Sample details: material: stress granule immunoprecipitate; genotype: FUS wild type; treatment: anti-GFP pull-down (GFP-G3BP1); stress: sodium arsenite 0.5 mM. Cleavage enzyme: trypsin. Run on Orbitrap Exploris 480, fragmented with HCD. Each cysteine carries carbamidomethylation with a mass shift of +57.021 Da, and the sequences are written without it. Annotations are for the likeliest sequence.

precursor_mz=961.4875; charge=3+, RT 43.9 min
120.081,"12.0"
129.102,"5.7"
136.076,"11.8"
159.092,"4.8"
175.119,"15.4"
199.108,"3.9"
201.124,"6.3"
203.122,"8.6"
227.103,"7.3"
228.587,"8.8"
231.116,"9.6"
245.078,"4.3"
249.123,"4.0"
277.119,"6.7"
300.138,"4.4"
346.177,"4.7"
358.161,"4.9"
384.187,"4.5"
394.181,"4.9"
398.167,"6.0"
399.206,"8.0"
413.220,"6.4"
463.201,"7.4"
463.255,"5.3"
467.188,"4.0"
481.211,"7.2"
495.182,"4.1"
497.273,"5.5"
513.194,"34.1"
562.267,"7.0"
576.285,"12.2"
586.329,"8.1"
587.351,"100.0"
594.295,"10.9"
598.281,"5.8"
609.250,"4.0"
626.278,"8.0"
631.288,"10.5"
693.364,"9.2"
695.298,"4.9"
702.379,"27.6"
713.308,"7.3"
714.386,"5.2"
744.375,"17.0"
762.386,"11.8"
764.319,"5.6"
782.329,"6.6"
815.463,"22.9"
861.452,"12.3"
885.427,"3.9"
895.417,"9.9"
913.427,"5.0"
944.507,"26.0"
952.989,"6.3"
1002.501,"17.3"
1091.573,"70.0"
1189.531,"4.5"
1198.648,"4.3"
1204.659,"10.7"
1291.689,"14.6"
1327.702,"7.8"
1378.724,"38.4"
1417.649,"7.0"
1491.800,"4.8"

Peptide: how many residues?
A total of 26 residues.

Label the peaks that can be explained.
y1 +R = 175.119; y5 = 587.351; y6 +D = 702.379; y7 +L = 815.463; y8 +E = 944.507; y9 +F = 1091.573; y10 +I = 1204.659; y11 +S = 1291.689; y12 +S = 1378.724; y13 +I = 1491.800; y18(2+) = 1002.501; b2 +MV = 231.116; b3 +Y = 394.181; b4 +S = 481.211; b5 +L = 594.295; b6 +V = 693.364; b4-18 = 463.201; b5-18 = 576.285; b7-18 = 762.386; b8-18 = 861.452; a2 = 203.122; int. PT = 199.108; int. SL = 201.124; int. PE = 227.103; int. FE-28 = 249.123; int. FE = 277.119; int. ELD = 358.161; int. PEGN = 398.167; int. VYSL = 463.255; int. PEGND = 513.194; int. PEGNDI = 626.278; imm F = 120.081; imm Y = 136.076

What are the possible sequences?
1. MVYSLVSVPEGNDISSIFELDPTTLR (very strong)

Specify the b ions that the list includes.
b2, b3, b4, b5 and b6.

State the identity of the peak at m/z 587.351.
The ion y5 gives the peak at m/z 587.351; it corresponds to the last 5 residues (PTTLR), charge 1+.